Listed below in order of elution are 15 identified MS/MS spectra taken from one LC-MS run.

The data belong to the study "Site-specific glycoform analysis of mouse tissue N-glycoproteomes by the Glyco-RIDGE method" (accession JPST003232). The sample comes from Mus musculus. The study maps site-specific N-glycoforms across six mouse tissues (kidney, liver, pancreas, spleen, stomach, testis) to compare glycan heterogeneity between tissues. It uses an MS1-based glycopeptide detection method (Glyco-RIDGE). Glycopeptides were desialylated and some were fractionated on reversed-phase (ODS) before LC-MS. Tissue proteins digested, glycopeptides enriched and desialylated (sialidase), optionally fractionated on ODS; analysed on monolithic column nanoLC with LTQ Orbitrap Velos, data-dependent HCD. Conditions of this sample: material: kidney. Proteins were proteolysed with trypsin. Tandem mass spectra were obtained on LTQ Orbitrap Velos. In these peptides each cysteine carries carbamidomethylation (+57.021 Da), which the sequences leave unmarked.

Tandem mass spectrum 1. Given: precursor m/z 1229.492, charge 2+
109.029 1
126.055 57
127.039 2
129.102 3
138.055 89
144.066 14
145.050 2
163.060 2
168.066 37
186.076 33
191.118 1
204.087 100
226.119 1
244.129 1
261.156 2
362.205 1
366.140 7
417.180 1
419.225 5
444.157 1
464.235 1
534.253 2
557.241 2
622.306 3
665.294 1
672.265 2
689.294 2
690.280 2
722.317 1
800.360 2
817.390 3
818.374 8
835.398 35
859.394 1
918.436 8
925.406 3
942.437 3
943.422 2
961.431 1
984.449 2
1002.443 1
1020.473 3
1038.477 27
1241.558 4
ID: IGMDGTN[Glycan:HexNAc4Hex5]K (90%)
From protein: Low-density lipoprotein receptor-related protein 2 (Lrp2, A2ARV4)
Residues: 3351-3358
Stretches of unproven order: none
Peak assignments:
129.102 y1-H2O
138.055 oxonium HexNAc fragment
144.066 oxonium HexNAc fragment
168.066 oxonium HexNAc-2H2O
186.076 oxonium HexNAc-H2O
204.087 oxonium HexNAc
244.129 y2-NH3
261.156 y2
362.205 y3
366.140 oxonium HexHexNAc
417.180 b4
419.225 y4
534.253 y5
557.241 b6-H2O
665.294 y6
672.265 b7-NH3
689.294 b7
722.317 y7
835.398 Y0
1038.477 Y1
1241.558 Y2

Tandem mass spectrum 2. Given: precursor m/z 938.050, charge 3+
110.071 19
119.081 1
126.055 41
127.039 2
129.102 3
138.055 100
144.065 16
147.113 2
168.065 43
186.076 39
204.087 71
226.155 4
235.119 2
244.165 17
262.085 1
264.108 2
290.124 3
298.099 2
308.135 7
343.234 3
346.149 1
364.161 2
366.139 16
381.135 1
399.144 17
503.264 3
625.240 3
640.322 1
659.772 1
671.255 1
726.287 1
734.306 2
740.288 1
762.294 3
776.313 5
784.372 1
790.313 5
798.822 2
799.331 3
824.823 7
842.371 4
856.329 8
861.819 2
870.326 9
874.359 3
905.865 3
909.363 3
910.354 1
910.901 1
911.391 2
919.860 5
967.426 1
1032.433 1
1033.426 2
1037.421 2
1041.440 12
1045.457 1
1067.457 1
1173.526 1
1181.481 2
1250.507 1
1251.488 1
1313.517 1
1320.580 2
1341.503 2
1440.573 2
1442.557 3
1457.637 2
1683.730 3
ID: TCHPEHFQCTSGHCVPK plus O-linked sugar of composition HexNAc2Hex2 (+730.264 Da), site not determined (90%)
Peak assignments:
110.071 imm H
129.102 y1-H2O
138.055 oxonium HexNAc fragment
144.065 oxonium HexNAc fragment
147.113 y1
168.065 oxonium HexNAc-2H2O
186.076 oxonium HexNAc-H2O
204.087 oxonium HexNAc
226.155 y2-H2O
235.119 int(HP)
244.165 y2
262.085 b2
298.099 int(CH)
343.234 y3
346.149 int(HPE-H2O)
364.161 int(HPE)
366.139 oxonium HexHexNAc
381.135 b3-H2O
399.144 b3
503.264 y4
625.240 b5
640.322 y5
734.306 a6
762.294 b6
784.372 y7
790.313 b13^2
842.371 y14^2
861.819 b14-NH3^2
870.326 b14^2
909.363 b7
910.901 y15^2
919.860 b15^2
1037.421 b8
1041.440 Y0^2
1045.457 y9
1320.580 y11
1442.557 b12
1457.637 y12
1683.730 y14

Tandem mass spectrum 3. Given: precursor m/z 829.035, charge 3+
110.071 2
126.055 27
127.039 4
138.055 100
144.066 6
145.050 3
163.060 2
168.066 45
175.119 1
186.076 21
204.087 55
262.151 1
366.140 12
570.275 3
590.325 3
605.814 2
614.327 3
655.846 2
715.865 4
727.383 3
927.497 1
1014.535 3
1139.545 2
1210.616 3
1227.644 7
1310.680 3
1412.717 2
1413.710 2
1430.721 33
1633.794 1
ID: VN[Glycan:HexNAc3Hex4]SSLHSQISR (90%)
From protein: Laminin subunit gamma-1 (Lamc1, P02468)
Residues: 1104-1114
Stretches of unproven order: V1-N2, S4-L5, S7-I9
Peak assignments:
110.071 imm H
138.055 oxonium HexNAc fragment
144.066 oxonium HexNAc fragment
168.066 oxonium HexNAc-2H2O
175.119 y1
186.076 oxonium HexNAc-H2O
204.087 oxonium HexNAc
262.151 y2
366.140 oxonium HexHexNAc
590.325 y5
614.327 Y0^2
715.865 Y1^2
727.383 y6
927.497 y8
1014.535 y9
1227.644 Y0
1430.721 Y1
1633.794 Y2

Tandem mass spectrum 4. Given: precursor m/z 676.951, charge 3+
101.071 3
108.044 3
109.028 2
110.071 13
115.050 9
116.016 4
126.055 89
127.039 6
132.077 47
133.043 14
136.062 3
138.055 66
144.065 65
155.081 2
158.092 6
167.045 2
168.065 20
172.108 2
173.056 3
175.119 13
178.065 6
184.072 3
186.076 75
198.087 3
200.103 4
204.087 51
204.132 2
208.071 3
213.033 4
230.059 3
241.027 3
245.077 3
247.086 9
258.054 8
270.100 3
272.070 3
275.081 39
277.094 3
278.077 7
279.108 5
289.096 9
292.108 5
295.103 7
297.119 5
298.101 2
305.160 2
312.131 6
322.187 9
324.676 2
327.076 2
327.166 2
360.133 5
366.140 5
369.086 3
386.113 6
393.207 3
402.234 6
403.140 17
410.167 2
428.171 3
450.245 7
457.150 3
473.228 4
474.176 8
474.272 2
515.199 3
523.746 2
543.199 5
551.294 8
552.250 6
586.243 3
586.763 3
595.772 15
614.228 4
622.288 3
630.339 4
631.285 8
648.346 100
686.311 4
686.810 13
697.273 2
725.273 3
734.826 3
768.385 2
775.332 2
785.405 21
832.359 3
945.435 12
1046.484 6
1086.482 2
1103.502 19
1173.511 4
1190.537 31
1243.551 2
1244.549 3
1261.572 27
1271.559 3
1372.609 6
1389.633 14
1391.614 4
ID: NCQASGTCHPTQFR, carrying O-linked sugar of composition HexNAc1Hex1 (+365.132 Da) at an undetermined site (90%)
Peak assignments:
101.071 imm Q
110.071 imm H
133.043 imm C(cam)
138.055 oxonium HexNAc fragment
144.065 oxonium HexNAc fragment
158.092 y1-NH3
168.065 oxonium HexNAc-2H2O
172.108 int(QA-CO)
175.119 y1
186.076 oxonium HexNAc-H2O
200.103 int(QA)
204.087 oxonium HexNAc
247.086 a2
258.054 b2-NH3
275.081 b2
289.096 int(CQ)
305.160 y2-NH3
322.187 y2
324.676 y5^2
327.166 int(PTQ)
360.133 int(CQA)
366.140 oxonium HexHexNAc
386.113 b3-NH3
393.207 y6^2
403.140 b3
450.245 y3
457.150 b4-NH3
474.176 b4
523.746 y8^2
543.199 b5-H2O
551.294 y4
552.250 y9^2
586.763 y10-H2O^2
595.772 y10^2
622.288 y11-H2O^2
630.339 y5-H2O
631.285 y11^2
648.346 y5
686.311 y12-H2O^2
686.810 y12-NH3^2
768.385 y6-NH3
775.332 y13^2
785.405 y6
832.359 Y0^2
945.435 y7
1046.484 y8
1086.482 y9-NH3
1103.502 y9
1173.511 y10-NH3
1190.537 y10
1244.549 y11-NH3
1261.572 y11
1372.609 y12-NH3
1389.633 y12

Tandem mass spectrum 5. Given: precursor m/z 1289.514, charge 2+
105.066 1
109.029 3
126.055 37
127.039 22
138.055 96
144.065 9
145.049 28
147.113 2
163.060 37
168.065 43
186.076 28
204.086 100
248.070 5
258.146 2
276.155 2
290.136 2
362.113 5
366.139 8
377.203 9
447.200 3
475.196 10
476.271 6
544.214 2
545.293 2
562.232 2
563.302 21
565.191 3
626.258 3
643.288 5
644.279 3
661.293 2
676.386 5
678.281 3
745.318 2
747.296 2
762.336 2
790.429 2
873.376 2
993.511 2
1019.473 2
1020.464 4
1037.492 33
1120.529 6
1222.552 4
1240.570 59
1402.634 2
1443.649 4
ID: SCN[Glycan:HexNAc2Hex7]ISVTEK (90%)
From protein: Embigin (Emb, P21995)
Residues: 60-68
Stretches of unproven order: S1-C2
Peak assignments:
138.055 oxonium HexNAc fragment
144.065 oxonium HexNAc fragment
147.113 y1
168.065 oxonium HexNAc-2H2O
186.076 oxonium HexNAc-H2O
204.086 oxonium HexNAc
248.070 b2
258.146 y2-H2O
276.155 y2
362.113 b3
366.139 oxonium HexHexNAc
377.203 y3
447.200 a4
475.196 b4
476.271 y4
544.214 b5-H2O
545.293 y5-H2O
562.232 b5
563.302 y5
643.288 b6-H2O
661.293 b6
676.386 y6
745.318 b7-NH3
790.429 y7
873.376 b8-H2O
1037.492 Y0
1240.570 Y1
1443.649 Y2

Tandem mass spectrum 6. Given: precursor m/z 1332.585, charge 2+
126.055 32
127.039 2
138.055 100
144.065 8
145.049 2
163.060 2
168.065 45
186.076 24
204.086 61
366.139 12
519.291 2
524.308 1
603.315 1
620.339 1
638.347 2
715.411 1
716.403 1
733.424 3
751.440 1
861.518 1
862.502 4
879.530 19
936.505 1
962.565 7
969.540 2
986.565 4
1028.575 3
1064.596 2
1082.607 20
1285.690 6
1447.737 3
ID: KLN[Glycan:HexNAc4Hex6]YTLK (90%)
From protein: Aminopeptidase N (Anpep, P97449)
Residues: 126-132
Stretches of unproven order: none
Peak assignments:
138.055 oxonium HexNAc fragment
144.065 oxonium HexNAc fragment
168.065 oxonium HexNAc-2H2O
186.076 oxonium HexNAc-H2O
204.086 oxonium HexNAc
366.139 oxonium HexHexNAc
519.291 b4
524.308 y4
603.315 b5-NH3
620.339 b5
638.347 y5
715.411 b6-H2O
716.403 b6-NH3
733.424 b6
751.440 y6
879.530 Y0
1082.607 Y1
1285.690 Y2
1447.737 Y3

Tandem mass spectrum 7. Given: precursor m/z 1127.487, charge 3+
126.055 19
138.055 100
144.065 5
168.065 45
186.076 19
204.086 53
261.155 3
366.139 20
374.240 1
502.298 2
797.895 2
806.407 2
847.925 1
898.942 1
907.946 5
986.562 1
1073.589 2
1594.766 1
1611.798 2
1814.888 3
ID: EASNHSSGAGLVQINK with an N-glycan of about 1769 Da, composition not settled (90%)
Peak assignments:
138.055 oxonium HexNAc fragment
144.065 oxonium HexNAc fragment
168.065 oxonium HexNAc-2H2O
186.076 oxonium HexNAc-H2O
204.086 oxonium HexNAc
261.155 y2
366.139 oxonium HexHexNAc
374.240 y3
502.298 y4
806.407 Y0^2
907.946 Y1^2
986.562 y10
1073.589 y11
1611.798 Y0
1814.888 Y1

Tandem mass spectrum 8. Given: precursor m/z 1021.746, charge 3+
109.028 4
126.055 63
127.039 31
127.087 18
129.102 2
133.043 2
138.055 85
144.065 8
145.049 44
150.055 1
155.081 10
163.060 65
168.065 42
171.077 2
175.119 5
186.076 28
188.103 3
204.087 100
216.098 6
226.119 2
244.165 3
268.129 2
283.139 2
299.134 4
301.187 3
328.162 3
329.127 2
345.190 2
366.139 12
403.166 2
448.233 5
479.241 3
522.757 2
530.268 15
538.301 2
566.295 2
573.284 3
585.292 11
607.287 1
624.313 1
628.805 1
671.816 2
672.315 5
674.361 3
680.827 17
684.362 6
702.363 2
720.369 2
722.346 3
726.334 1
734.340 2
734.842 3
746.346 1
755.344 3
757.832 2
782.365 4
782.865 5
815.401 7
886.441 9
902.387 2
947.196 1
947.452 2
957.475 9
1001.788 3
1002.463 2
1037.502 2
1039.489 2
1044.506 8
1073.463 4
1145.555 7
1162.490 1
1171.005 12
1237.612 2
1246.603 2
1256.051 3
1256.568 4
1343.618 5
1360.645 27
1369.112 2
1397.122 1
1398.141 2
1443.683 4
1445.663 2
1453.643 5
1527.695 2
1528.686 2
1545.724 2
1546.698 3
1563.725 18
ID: N[Glycan:HexNAc2Hex8]TTSAAMVHCLR (90%)
From protein: Carboxylesterase 1E (Ces1e, Q64176)
Residues: 276-287
Stretches of unproven order: C10-L11
Peak assignments:
133.043 imm C(cam)
138.055 oxonium HexNAc fragment
144.065 oxonium HexNAc fragment
168.065 oxonium HexNAc-2H2O
175.119 y1
186.076 oxonium HexNAc-H2O
188.103 a2
204.087 oxonium HexNAc
216.098 b2
299.134 b3-H2O
366.139 oxonium HexHexNAc
448.233 y3
479.241 y8^2
522.757 y9^2
573.284 y10^2
585.292 y4
680.827 Y0^2
684.362 y5
782.365 Y1^2
782.865 Y1^2 iso1
815.401 y6
886.441 y7
957.475 y8
1044.506 y9
1145.555 y10
1246.603 y11
1360.645 Y0
1563.725 Y1

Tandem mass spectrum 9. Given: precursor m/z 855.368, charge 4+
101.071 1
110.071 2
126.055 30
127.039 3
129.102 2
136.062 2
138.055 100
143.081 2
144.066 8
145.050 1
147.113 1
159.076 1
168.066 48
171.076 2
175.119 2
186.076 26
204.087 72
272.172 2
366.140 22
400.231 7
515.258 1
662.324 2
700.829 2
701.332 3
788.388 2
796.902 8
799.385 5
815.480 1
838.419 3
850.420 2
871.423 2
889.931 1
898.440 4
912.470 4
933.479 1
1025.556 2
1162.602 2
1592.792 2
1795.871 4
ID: N[Glycan:HexNAc5Hex5]STQHIIHFDQPR (90%)
From protein: Neprilysin (Mme, Q61391)
Residues: 211-223
Stretches of unproven order: N1-H5
Peak assignments:
101.071 imm Q
110.071 imm H
138.055 oxonium HexNAc fragment
144.066 oxonium HexNAc fragment
168.066 oxonium HexNAc-2H2O
175.119 y1
186.076 oxonium HexNAc-H2O
204.087 oxonium HexNAc
272.172 y2
366.140 oxonium HexHexNAc
400.231 y3
515.258 y4
662.324 y5
701.332 b12-NH3^2
796.902 Y0^2
799.385 y6
898.440 Y1^2
912.470 y7
1025.556 y8
1592.792 Y0
1795.871 Y1

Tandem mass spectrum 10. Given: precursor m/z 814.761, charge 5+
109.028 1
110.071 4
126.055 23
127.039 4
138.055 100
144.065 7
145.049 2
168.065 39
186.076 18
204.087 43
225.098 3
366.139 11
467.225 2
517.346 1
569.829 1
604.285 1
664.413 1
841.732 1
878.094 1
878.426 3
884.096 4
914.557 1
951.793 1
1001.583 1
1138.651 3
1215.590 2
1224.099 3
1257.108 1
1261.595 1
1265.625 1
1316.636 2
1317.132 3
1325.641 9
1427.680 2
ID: HSIEHFNN[Glycan:HexNAc4Hex5]NTDHSHLFTLRK (90%)
From protein: Kininogen-1 (Kng1, O08677)
Residues: 161-180
Stretches of unproven order: H1-S2, I3-E4, F6-D11, H14-L15, T17-K20
Peak assignments:
110.071 imm H
138.055 oxonium HexNAc fragment
144.065 oxonium HexNAc fragment
168.065 oxonium HexNAc-2H2O
186.076 oxonium HexNAc-H2O
204.087 oxonium HexNAc
225.098 b2
366.139 oxonium HexHexNAc
467.225 b4
517.346 y4
569.829 y9^2
604.285 b5
664.413 y5
884.096 Y1^3
914.557 y7
951.793 Y2^3
1001.583 y8
1138.651 y9
1224.099 Y0^2
1325.641 Y1^2

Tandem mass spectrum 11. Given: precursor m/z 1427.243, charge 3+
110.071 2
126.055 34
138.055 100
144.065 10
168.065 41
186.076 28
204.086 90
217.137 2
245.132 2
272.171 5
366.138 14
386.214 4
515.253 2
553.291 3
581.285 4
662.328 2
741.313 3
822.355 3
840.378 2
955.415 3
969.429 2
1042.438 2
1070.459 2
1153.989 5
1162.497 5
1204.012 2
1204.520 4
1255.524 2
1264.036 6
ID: MLAQHCVDANNTFCFENPR carrying about 1956 Da of N-glycan of unsettled composition (90%)
Peak assignments:
110.071 imm H
138.055 oxonium HexNAc fragment
144.065 oxonium HexNAc fragment
168.065 oxonium HexNAc-2H2O
186.076 oxonium HexNAc-H2O
204.086 oxonium HexNAc
217.137 a2
245.132 b2
272.171 y2
366.138 oxonium HexHexNAc
386.214 y3
515.253 y4
553.291 a5
581.285 b5
662.328 y5
741.313 b6
822.355 y6
840.378 b7
955.415 b8
969.429 y7
1070.459 y8
1162.497 Y0^2
1264.036 Y1^2

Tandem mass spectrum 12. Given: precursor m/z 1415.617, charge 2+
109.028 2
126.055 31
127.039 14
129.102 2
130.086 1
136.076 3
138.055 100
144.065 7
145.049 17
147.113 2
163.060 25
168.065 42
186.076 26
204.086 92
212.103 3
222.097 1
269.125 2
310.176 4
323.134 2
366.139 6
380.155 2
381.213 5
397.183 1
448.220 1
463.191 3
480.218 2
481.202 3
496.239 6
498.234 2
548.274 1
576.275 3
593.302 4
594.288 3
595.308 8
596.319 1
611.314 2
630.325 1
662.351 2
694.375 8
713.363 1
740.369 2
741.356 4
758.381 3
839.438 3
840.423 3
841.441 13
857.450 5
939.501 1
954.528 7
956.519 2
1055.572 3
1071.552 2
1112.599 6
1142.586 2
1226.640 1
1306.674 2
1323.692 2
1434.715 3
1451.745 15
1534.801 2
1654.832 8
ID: AGPN[Glycan:HexNAc2Hex6]GTLFVVDAYK (90%)
From protein: Adipocyte plasma membrane-associated protein (Apmap, Q9D7N9)
Residues: 156-169
Stretches of unproven order: A1-G2
Peak assignments:
129.102 y1-H2O
130.086 y1-NH3
136.076 imm Y
138.055 oxonium HexNAc fragment
144.065 oxonium HexNAc fragment
147.113 y1
168.065 oxonium HexNAc-2H2O
186.076 oxonium HexNAc-H2O
204.086 oxonium HexNAc
212.103 int(PN)
269.125 int(GPN)
310.176 y2
323.134 b4-NH3
366.139 oxonium HexHexNAc
380.155 b5-NH3
381.213 y3
397.183 b5
480.218 b6-H2O
481.202 b6-NH3
496.239 y4
498.234 b6
593.302 b7-H2O
594.288 b7-NH3
595.308 y5
611.314 b7
630.325 int(PNGTLF)
662.351 y12^2
694.375 y6
740.369 b8-H2O
741.356 b8-NH3
758.381 b8
839.438 b9-H2O
840.423 b9-NH3
841.441 y7
857.450 b9
954.528 y8
956.519 b10
1055.572 y9
1071.552 b11
1112.599 y10
1142.586 b12
1226.640 y11
1306.674 y12-NH3
1323.692 y12
1451.745 Y0
1654.832 Y1

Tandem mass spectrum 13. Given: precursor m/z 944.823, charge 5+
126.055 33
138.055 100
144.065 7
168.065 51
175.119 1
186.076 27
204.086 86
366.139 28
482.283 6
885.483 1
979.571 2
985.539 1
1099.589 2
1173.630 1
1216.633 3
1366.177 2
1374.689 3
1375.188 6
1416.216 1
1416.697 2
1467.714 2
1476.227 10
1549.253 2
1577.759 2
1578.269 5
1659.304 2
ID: SN[Glycan:HexNAc5Hex5Fuc1]DSFSAASIIFSNGRDLLVGDLHGR (90%)
From protein: Low-density lipoprotein receptor-related protein 2 (Lrp2, A2ARV4)
Residues: 386-411
Stretches of unproven order: S1-D3, S4-F5, S6-D17, L18-D22, L23-G25
Peak assignments:
138.055 oxonium HexNAc fragment
144.065 oxonium HexNAc fragment
168.065 oxonium HexNAc-2H2O
175.119 y1
186.076 oxonium HexNAc-H2O
204.086 oxonium HexNAc
366.139 oxonium HexHexNAc
482.283 y4
979.571 y9
1099.589 y21^2
1216.633 y23^2
1374.689 Y0^2
1375.188 Y0^2 iso1
1476.227 Y1^2
1549.253 Y1+Fuc^2
1577.759 Y2^2
1578.269 Y2^2 iso1

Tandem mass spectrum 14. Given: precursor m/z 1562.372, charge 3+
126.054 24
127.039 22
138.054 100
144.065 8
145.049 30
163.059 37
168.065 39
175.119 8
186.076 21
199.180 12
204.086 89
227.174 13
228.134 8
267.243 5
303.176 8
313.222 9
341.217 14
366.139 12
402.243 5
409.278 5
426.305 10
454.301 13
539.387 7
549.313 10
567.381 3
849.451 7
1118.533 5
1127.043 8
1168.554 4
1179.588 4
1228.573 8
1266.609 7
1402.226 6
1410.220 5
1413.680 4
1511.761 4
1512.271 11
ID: LLLGGLPVSGTFHN[Glycan:HexNAc2Hex9]FSGCISNVFVQR as its M+1 isotope (90%)
Stretches of unproven order: L3-G5, P7-N14, G17-I19, S20-V22
Peak assignments:
138.054 oxonium HexNAc fragment
144.065 oxonium HexNAc fragment
168.065 oxonium HexNAc-2H2O
175.119 y1
186.076 oxonium HexNAc-H2O
199.180 a2
204.086 oxonium HexNAc
227.174 b2
228.134 int(VQ)
303.176 y2
341.217 int(LLGG)
366.139 oxonium HexHexNAc
402.243 y3
426.305 a5
454.301 b5
539.387 a6
549.313 y4
567.381 b6
849.451 y7
1118.533 y20-NH3^2
1127.043 y20^2
1179.588 y10
1266.609 y11
1410.220 Y0^2
1413.680 y12
1511.761 Y1^2
1512.271 Y1^2 iso1

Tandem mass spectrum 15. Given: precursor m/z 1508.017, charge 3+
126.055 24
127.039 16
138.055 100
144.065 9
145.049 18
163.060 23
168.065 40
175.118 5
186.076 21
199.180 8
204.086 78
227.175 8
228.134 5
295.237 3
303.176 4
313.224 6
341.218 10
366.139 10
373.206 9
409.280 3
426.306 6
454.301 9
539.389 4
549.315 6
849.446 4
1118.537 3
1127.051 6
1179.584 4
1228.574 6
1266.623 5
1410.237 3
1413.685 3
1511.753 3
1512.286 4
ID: LLLGGLPVSGTFHN[Glycan:HexNAc2Hex8]FSGCISNVFVQR (90%)
Stretches of unproven order: L3-G5, P7-N14, G17-I19, S20-V22, F23-V24
Peak assignments:
138.055 oxonium HexNAc fragment
144.065 oxonium HexNAc fragment
168.065 oxonium HexNAc-2H2O
175.118 y1
186.076 oxonium HexNAc-H2O
199.180 a2
204.086 oxonium HexNAc
227.175 b2
228.134 int(VQ)
303.176 y2
341.218 int(LLGG)
366.139 oxonium HexHexNAc
373.206 y6-NH3^2
426.306 a5
454.301 b5
549.315 y4
849.446 y7
1118.537 y20-NH3^2
1127.051 y20^2
1179.584 y10
1266.623 y11
1410.237 Y0^2
1413.685 y12
1511.753 Y1^2